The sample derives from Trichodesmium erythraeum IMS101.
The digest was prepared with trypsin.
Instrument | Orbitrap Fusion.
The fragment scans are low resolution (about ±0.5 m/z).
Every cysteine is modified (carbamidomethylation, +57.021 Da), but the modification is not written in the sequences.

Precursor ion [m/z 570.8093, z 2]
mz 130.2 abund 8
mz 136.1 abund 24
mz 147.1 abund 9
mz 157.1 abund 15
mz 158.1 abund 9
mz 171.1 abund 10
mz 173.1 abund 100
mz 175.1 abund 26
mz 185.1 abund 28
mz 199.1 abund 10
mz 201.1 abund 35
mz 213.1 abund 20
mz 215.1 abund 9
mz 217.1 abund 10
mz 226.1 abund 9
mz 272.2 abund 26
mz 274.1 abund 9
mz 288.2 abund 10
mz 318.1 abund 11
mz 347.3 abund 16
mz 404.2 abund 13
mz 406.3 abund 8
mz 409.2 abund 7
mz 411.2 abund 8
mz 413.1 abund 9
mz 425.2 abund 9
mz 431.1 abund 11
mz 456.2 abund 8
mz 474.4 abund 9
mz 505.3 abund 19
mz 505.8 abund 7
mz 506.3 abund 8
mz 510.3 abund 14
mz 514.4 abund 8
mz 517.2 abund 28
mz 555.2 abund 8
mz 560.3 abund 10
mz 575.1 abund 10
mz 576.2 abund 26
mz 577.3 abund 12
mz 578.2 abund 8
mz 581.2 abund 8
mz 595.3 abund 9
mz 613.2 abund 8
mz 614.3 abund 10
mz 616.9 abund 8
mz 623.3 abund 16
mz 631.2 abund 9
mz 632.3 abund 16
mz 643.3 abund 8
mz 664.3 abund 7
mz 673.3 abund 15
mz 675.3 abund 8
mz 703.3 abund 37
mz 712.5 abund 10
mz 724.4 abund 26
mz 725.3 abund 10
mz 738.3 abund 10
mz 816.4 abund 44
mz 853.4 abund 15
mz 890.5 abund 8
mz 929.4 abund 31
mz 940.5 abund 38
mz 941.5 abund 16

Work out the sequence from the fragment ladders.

The neutral mass is 1139.604 Da for the 2+ precursor at m/z 570.8093.

For the y series, read from the C-terminus and start from water plus a proton (19.018):
y1 147.1: +128.1 = K/Q
y3 347.3: +200.2 = a mass that would fit A + E, or L/I + S, or T + V
y4 510.3: +163.0 = Y
y5 623.3: +113.0 = L/I
y6 724.4: +101.1 = T
y7 853.4: +129.0 = E
y8 940.5: +87.1 = S
The gap from the last y ion to the whole peptide (MH+) is 200.1, which corresponds to a mass that would fit A + E, or L/I + S, or T + V

b series, N-terminal residue first, counted from a proton (1.007):
b2 201.1: +200.1 = a mass that would fit A + E, or L/I + S, or T + V
b3 288.2: +87.1 = S
b ion 631.2: +343.0 = residues not identified by this step

Putting the steps together: (200.1 Da)SETLY(200.2 Da)(K/Q). This is not a full sequence. Mass does not tell L from I, so L stands for either.

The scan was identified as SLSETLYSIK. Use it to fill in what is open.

Gap 200.1 -> SL (200.116)
Gap 200.2 -> SI (200.116)
Its calculated mass is 1139.607 Da, and the precursor gives 1139.604.

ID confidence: confident
Fragment annotation:
  136.1 Y immonium
  147.1 y1
  173.1 a2
  201.1 b2
  288.2 b3
  347.3 y3
  510.3 y4
  613.2 b6-H2O
  623.3 y5
  631.2 b6
  724.4 y6
  725.3 y6 isotope
  853.4 y7
  940.5 y8
  941.5 y8 isotope